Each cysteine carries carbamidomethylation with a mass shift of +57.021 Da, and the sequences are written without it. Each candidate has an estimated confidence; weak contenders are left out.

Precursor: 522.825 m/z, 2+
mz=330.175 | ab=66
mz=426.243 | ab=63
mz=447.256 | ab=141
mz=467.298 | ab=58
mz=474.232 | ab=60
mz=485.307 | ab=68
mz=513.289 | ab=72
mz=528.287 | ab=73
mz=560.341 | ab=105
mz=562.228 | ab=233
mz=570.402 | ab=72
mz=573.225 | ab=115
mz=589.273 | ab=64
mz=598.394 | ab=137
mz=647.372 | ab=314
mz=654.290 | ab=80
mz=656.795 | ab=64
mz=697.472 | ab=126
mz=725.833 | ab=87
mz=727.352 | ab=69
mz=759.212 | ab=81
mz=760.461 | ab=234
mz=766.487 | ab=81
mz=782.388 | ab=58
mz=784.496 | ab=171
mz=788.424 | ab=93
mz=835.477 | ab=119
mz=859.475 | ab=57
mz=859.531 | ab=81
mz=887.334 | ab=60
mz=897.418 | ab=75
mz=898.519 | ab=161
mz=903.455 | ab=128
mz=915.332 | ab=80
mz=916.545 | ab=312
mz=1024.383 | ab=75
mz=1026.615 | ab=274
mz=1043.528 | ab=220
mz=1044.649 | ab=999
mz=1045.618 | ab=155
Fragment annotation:
447.256	y4
560.341	y5 +L
647.372	y6 +S
760.461	y7 +I
859.531	y8 +V
916.545	y9 +G
485.307	b5
598.394	b6 +L
697.472	b7 +V
784.496	b8 +S
898.519	b9 +N
330.175	y3-H2O
467.298	b5-H2O
766.487	b8-H2O
570.402	a6
1044.649	precursor
Putative peptide: KGVISLVSNK
Confidence in the match: near certain
Mods: none; Theoretical neutral mass: 1043.6339 Da; Bond coverage: 9 of 9; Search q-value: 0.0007; Source protein: YceI family protein (D1632_13960, A0A3M7L7F7); Organism: Chryseobacterium nematophagum; Precursor neutral mass: 1043.635 Da

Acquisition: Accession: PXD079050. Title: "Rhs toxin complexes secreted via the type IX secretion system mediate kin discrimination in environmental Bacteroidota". The sample analysed here came from Chryseobacterium nematophagum. Sample details: material: culture supernatant (secreted proteins); time: overnight culture; extract: TCA precipitation. Cleavage enzyme: trypsin. Mass spectrometer: timsTOF HT.